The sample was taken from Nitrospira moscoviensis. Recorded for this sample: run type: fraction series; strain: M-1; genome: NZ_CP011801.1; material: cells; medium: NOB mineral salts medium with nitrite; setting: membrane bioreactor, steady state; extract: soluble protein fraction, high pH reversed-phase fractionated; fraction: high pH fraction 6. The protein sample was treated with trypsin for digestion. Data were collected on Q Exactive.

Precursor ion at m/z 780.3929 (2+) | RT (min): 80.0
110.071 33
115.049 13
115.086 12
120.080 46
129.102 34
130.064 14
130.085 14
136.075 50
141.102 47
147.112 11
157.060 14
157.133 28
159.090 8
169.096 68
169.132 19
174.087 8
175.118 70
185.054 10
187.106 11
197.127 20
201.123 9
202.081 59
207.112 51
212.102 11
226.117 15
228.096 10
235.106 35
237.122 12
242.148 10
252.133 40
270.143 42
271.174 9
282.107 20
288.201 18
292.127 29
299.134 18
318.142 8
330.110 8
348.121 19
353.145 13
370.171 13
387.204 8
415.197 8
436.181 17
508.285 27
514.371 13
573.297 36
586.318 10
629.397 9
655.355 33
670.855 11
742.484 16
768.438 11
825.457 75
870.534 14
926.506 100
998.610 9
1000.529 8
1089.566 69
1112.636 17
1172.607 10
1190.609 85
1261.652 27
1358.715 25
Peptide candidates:
1. SNPATYTGLFGYIR (99%)
Modifications: none
Molecular formula: C72H106N18O21
Share of listed intensity explained: 63%
Backbone bonds with an ion: 11 of 13
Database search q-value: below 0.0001
From protein: UvrABC system protein A (uvrA, A0A0K2G7P1)
Location: 593-606
Measured neutral mass: 1558.771 Da
Fragment ions: 120.08 = immonium F, 136.08 = immonium Y, 141.10 = int. PA-CO, 169.10 = int. PA, 174.09 = a(2), 175.12 = y(1), 185.05 = b(2)-NH3, 202.08 = b(2), 212.10 = int. NP, 252.13 = int. PAT-H2O, 270.14 = int. PAT, 271.17 = y(2)-NH3, 282.11 = b(3)-NH3, 288.20 = y(2), 299.13 = b(3), 353.15 = b(4)-NH3, 370.17 = b(4), 508.29 = y(4), 655.36 = y(5), 670.86 = y(12)-H2O++, 768.44 = y(6), 825.46 = y(7), 926.51 = y(8), 1089.57 = y(9), 1172.61 = y(10)-H2O, 1190.61 = y(10), 1261.65 = y(11), 1358.72 = y(12)